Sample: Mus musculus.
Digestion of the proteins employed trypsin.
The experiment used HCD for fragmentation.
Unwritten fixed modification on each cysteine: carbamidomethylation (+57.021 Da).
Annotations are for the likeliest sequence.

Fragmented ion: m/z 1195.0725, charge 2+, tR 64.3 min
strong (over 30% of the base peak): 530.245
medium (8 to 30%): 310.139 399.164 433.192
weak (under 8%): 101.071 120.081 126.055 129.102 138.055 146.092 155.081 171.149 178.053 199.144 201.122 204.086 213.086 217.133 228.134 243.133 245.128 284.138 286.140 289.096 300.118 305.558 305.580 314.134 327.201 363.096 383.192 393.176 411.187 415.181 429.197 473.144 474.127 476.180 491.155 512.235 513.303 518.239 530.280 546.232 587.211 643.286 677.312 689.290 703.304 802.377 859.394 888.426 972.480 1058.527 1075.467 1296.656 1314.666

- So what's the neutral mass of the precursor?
  2388.130 Da, which is the difference m/z − 1.00728 multiplied by 2.

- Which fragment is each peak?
  101.071 = imm(Q), 120.081 = imm(F), 171.149 = a2, 199.144 = b2, 213.086 = int. PD, 217.133 = int. FP-CO, 228.134 = int. VQ, 245.128 = int. FP, 284.138 = int. PW, 286.140 = int. DLG, 289.096 = int. QC, 310.139 = int. PPD, 314.134 = int. PDT, 327.201 = b3, 363.096 = int. CSD, 399.164 = int. PWD, 411.187 = int. PPDT, 415.181 = y4-H2O, 433.192 = y4, 476.180 = int. CSDL, 491.155 = int. QCSD, 512.235 = y5-H2O, 530.245 = y5, 546.232 = int. PWDF, 643.286 = int. PWDFP, 677.312 = y6, 689.290 = b6, 802.377 = b7, 859.394 = b8, 972.480 = b9, 1075.467 = y9, 1296.656 = b12-H2O, 1314.666 = b12

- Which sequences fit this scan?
  VVQCSDLGLDKVPWDFPPDTT - 0.99